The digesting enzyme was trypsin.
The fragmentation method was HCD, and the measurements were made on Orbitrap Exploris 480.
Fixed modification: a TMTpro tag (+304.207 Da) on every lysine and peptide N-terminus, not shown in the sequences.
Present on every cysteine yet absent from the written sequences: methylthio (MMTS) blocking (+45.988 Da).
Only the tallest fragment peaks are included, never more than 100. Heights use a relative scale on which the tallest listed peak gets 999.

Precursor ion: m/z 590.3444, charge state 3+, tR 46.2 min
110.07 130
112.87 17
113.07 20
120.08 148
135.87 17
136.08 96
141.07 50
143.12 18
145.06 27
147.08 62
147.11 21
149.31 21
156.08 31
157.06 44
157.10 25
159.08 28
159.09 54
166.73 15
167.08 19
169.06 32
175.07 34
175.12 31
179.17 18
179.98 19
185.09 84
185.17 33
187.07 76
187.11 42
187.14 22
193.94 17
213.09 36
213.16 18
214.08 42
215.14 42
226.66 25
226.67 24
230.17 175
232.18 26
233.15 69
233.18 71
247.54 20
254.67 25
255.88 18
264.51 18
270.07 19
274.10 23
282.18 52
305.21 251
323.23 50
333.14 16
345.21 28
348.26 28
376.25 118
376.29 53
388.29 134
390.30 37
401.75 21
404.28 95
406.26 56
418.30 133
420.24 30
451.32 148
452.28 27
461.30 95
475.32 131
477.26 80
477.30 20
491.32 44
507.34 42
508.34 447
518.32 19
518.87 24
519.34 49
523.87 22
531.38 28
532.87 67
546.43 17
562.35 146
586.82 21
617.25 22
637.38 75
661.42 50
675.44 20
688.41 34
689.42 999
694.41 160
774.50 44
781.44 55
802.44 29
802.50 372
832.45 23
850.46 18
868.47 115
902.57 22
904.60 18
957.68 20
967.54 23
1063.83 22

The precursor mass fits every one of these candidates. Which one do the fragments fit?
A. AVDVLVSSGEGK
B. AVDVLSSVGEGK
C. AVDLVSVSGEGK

Option A, AVDVLVSSGEGK. b and y ions matched: 12 for A, 10 for B and 10 for C.

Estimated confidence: 99%
Peaks accounted for: 451.32: y1, 508.34: y2, 254.67: y2(2+), 637.38: y3, 694.41: y4, 781.44: y5, 868.47: y6, 967.54: y7, 376.25: b1, 475.32: b2, 689.42: b4, 802.50: b5, 491.32: y2-NH3, 850.46: y6-H2O, 348.26: a1, 562.35: a3, 661.42: a4, 774.50: a5, 145.06: int SG, 147.08: int SS-CO, 157.06: int SS-H2O, 159.08: int GE-CO, 169.06: int GE-H2O, 175.07: int SS, 185.17: int VL-CO, 187.07: int GE, 187.11: int VS, 213.16: int VL, 274.10: int SGE, 305.21: cleaved tag